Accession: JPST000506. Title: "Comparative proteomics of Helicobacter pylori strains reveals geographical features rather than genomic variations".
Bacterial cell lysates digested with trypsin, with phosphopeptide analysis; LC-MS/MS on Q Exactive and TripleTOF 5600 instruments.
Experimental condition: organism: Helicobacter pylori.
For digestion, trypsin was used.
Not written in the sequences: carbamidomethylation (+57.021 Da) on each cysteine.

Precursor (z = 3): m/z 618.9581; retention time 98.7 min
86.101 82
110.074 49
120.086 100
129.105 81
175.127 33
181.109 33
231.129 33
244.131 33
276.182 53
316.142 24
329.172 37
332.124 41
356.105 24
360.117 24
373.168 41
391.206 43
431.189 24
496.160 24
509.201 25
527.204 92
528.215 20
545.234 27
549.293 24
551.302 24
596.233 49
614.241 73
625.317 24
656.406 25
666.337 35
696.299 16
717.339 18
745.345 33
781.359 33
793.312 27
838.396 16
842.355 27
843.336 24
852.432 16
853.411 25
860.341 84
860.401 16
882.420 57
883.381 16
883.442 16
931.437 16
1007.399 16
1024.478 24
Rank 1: EGDKDSIDITDDEFKK
Certainty: 0.90
Monoisotopic mass: 1853.8531 Da
Intensity explained: 31%
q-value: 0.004
Precursor neutral mass: 1853.852 Da
Order not shown by the fragments: E1-I7, D12-K16
Fragment assignments:
- b5-H2O, 527.20
- b8, 860.34
- b6-H2O, 614.24
- y7, 882.42
- b7++, 373.17
- y5, 666.34
- b7, 745.35
- y6, 781.36
- b8-H2O, 842.36
- b8-NH3, 843.34
- a7, 717.34